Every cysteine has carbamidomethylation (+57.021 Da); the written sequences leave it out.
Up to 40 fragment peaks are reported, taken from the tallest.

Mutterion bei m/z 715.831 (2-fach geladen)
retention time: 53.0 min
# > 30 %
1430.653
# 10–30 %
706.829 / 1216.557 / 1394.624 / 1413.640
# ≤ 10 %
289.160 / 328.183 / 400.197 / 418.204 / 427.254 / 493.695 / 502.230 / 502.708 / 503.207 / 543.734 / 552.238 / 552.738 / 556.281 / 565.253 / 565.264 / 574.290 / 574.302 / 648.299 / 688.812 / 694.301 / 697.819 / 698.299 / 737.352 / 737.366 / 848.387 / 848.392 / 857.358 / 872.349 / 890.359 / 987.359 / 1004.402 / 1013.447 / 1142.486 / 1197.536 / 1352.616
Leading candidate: DVLVNEYGVEGGR and an aluminium ion in place of three protons (+23.958 Da), position not fixed by the fragments
Probability correct: 90%
Competing matches: none
Fragment matches:
  289.160 y3
  418.204 y4
  574.290 y6
  737.352 y7
  890.359 y8
  1004.402 y9
  502.708 y9++
  552.238 y10++
  1216.557 y11
  328.183 b3
  427.254 b4
  694.301 b6
  857.358 b7
  1013.447 b9
  1142.486 b10
  400.197 y4-H2O
  556.281 y6-H2O
  872.349 y8-H2O
  987.359 y9-NH3
  493.695 y9-H2O++
  543.734 y10-NH3++
  706.829 parent-H2O++
  1430.653 parent
  503.207 y9++ isotope
  552.738 y10++ isotope

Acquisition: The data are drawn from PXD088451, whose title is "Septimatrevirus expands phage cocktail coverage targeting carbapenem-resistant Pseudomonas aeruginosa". Proteins were cut into peptides with trypsin. The instrument in this experiment was timsTOF HT.